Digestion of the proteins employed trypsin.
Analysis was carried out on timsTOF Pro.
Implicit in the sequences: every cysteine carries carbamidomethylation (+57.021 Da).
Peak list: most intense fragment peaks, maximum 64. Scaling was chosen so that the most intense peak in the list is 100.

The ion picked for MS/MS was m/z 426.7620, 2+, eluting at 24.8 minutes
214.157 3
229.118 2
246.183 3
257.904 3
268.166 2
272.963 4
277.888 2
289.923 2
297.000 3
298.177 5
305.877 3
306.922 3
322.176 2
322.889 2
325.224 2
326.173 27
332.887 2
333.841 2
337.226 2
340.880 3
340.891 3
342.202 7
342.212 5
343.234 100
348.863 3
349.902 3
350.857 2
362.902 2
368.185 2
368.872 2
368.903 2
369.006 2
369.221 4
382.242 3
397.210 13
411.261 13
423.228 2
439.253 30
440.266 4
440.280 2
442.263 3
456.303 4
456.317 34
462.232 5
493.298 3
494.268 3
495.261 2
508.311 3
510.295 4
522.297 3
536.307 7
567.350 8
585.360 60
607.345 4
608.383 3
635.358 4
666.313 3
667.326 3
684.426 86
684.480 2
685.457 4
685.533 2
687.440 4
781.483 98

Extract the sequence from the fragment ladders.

The precursor appears at m/z 426.7620 with charge 2+; its neutral mass is 851.509 Da.

y series, reading in from the C-terminus, initial value water plus a proton (19.018):
y2 246.183: +227.165 = maybe K + V; order not shown
y3 343.234: +97.051 = P
y4 456.317: +113.083 = L/I
y5 585.360: +129.043 = E
y6 684.426: +99.066 = V
y7 781.483: +97.057 = P
Delta mass, final y ion to intact peptide (MH+): 71.03 = A

Beginning at a proton (1.007), read the b ions from the N-terminus:
b? 268.166: +267.159 = an unread stretch
b? 397.210: +129.044 = E
b? 510.295: +113.085 = L/I
b? 607.345: +97.050 = P
(MH+ - H2O) less the final b ion: 227.16 = maybe K + V; order not shown

Reading, N- to C-terminus: APVELP[gap 227.165] (unresolved stretches are given as masses). Read L as L or I.

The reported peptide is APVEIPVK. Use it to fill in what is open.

Gap 227.165 -> VK (227.163)
Its calculated mass is 851.512 Da, and the precursor gives 851.509.

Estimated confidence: very strong
Assigned peaks:
internal VE: 229.118
y2: 246.183
b3: 268.166
y3-H2O: 325.224
internal PVE: 326.173
internal VEI: 342.202
y3: 343.234
y7-H2O(2+): 382.242
b4: 397.210
internal PVEI: 439.253
y4: 456.317
b5: 510.295
internal PVEIP: 536.307
y5-H2O: 567.350
y5: 585.360
b6: 607.345
y6: 684.426
y7: 781.483